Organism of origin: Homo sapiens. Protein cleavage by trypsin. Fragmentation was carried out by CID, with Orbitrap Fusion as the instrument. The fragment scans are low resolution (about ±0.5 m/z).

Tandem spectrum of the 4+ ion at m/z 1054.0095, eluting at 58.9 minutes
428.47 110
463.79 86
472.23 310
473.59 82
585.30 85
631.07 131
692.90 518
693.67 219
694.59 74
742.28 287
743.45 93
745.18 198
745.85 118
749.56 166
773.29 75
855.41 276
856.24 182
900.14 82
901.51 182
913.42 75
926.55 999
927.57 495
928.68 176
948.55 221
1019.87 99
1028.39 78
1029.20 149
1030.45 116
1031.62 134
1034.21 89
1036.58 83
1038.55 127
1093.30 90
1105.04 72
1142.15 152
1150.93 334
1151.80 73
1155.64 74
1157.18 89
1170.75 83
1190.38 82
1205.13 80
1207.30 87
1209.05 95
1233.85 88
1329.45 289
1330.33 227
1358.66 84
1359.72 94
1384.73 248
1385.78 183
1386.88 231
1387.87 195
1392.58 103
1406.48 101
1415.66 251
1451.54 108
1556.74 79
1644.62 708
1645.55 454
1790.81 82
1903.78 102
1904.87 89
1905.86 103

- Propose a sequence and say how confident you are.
  (+229.16)-EVVGGALAPSDSEDPFLDEC(+57.02)PSDVLPEQEGVC(+57.02)LPLSR
Reliability: confident
Other candidates: none found

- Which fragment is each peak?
  926.55: b(8); 1644.62: y(29)++; 692.90: y(12)++; 927.57: b(8) 13C; 1150.93: y(20)++; 472.23: y(4); 1329.45: y(23)++; 742.28: b(6); 855.41: b(7); 1415.66: b(25)++; 1384.73: y(12); 1386.88: y(24)++; 948.55: y(17)++; 745.18: y(6); 1385.78: y(12) 13C; 856.24: b(7) 13C; 901.51: y(8); 749.56: y(13)++; 1030.45: y(9); 1451.54: y(25)++; 743.45: b(6) 13C; 1093.30: y(19)++; 1207.30: y(21)++; 585.30: y(5); 1358.66: b(24)++; 900.14: y(16)++; 1556.74: b(14); 1028.39: y(18)++

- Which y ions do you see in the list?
  y4, y5, y6, y8, y9, y12, y13, y16, y17, y18, y19, y20, y21, y23, y24, y25 and y29.